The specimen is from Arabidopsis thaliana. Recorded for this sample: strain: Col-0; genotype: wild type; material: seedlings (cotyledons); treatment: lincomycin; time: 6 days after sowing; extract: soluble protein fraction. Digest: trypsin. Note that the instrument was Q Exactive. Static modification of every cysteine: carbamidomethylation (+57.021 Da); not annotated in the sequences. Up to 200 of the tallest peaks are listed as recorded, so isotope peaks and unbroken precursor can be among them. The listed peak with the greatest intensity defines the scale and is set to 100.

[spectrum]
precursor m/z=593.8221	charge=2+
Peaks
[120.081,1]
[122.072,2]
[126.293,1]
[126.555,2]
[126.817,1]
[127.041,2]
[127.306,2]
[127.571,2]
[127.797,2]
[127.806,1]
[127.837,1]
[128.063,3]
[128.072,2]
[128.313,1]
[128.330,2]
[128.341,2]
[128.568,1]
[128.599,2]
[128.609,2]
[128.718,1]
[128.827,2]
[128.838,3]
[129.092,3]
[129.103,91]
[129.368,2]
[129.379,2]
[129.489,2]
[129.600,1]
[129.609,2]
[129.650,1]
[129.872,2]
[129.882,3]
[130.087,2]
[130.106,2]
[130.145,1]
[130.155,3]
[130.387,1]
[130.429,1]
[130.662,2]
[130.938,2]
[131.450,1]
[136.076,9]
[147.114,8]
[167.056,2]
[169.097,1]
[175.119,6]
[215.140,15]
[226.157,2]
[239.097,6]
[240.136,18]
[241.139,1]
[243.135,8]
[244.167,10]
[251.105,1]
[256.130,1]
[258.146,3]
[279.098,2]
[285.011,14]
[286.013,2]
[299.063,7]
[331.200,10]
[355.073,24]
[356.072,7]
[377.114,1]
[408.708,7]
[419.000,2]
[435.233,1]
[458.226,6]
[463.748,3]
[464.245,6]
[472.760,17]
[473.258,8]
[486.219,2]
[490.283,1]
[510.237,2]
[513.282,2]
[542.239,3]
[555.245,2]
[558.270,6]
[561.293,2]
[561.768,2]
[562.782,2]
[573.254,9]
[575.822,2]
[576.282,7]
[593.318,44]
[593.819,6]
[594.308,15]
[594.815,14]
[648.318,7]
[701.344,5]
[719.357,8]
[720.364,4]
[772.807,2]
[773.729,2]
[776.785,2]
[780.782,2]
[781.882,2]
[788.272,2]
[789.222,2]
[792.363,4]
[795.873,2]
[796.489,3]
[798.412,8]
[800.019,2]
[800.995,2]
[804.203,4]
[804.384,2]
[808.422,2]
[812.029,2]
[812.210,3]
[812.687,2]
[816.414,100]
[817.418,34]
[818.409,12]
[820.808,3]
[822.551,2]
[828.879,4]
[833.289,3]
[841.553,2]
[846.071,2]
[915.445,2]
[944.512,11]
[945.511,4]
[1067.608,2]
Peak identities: 816.414 y8 | 129.103 y1-H2O | 817.418 y8 iso1 | 472.760 y9++ | 215.140 a2 | 944.512 y9 | 331.200 y3 | 244.167 y2 | 573.254 int. PASTES | 147.114 y1 | 243.135 b2 | 798.412 y8-H2O | 473.258 y9++ iso1 | 719.357 y7 | 648.318 y6 | 408.708 y8++ | 464.245 y9-NH3++ | 593.819 precursor++ | 701.344 y7-H2O | 720.364 y7 iso1 | 945.511 y9 iso1 | 463.748 y9-H2O++ | 226.157 y2-H2O | 130.087 y1-NH3 | 561.293 y5 | 486.219 int. PASTE | 256.130 int. PAS
Possible peptides:
- LEKPASTESPK (99%)
Formula: C51H87N13O19; Theoretical neutral mass: 1185.6241 Da; Error: +4.7 ppm; Share of listed intensity explained: 52%; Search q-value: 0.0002; Order not fixed by the main ion series: L1-E2, T7-E8